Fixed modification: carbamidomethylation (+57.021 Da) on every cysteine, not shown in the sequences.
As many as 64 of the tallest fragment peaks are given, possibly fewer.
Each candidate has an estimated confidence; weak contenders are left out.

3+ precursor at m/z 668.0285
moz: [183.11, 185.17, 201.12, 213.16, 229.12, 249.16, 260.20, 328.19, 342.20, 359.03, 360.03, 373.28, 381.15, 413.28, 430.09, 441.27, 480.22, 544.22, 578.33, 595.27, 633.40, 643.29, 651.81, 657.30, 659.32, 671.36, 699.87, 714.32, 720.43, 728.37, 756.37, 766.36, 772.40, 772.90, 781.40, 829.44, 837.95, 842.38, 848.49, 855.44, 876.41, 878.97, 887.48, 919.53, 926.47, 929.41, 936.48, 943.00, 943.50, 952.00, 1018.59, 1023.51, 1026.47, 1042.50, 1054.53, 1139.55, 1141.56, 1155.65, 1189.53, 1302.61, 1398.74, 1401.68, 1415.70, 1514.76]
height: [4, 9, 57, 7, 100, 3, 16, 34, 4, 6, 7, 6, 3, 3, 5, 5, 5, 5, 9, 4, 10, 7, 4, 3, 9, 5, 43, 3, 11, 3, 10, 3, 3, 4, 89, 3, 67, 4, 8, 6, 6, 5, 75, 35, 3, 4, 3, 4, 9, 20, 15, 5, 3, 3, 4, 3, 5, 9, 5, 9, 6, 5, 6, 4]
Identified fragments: 229.12 = b2; 781.40 = y14++; 887.48 = y16++; 837.95 = y15++; 201.12 = a2; 699.87 = y13++; 919.53 = y8; 328.19 = b3; 952.00 = y17++; 260.20 = y2; 1018.59 = y9; 720.43 = y6; 633.40 = y5; 185.17 = int(VL-CO); 1155.65 = y10; 943.50 = y17-NH3++; 578.33 = y10++; 848.49 = y7; 213.16 = int(VL); 1398.74 = y13; 373.28 = y3; 671.36 = y12++; 441.27 = b4; 878.97 = y16-NH3++; 943.00 = y17-H2O++; 772.90 = y14-NH3++; 342.20 = int(EVL); 772.40 = y14-H2O++; 829.44 = y15-NH3++; 381.15 = int(GGEH); 413.28 = a4
Matches:
1. VEVLYGGEHVAQSPYILK - 0.99
PTMs: none
Monoisotopic mass: 2001.0571 Da
Observed mass: 2001.064 Da

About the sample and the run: The sample was sourced from Cricetulus griseus. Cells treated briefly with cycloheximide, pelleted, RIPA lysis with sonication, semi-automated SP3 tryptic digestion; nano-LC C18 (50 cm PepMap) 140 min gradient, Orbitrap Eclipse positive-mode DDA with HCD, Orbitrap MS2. Sample details: strain: CHO-K1GS (non-antibody producing); material: cell pellet; medium: CD FortiCHO with 4 mM L-glutamine; treatment: cycloheximide before harvest; dose: 100 µg/ml for 5 min; time: 96 h (exponential phase). Protein cleavage by trypsin. MS2 spectra: HCD, acquired on Orbitrap Eclipse.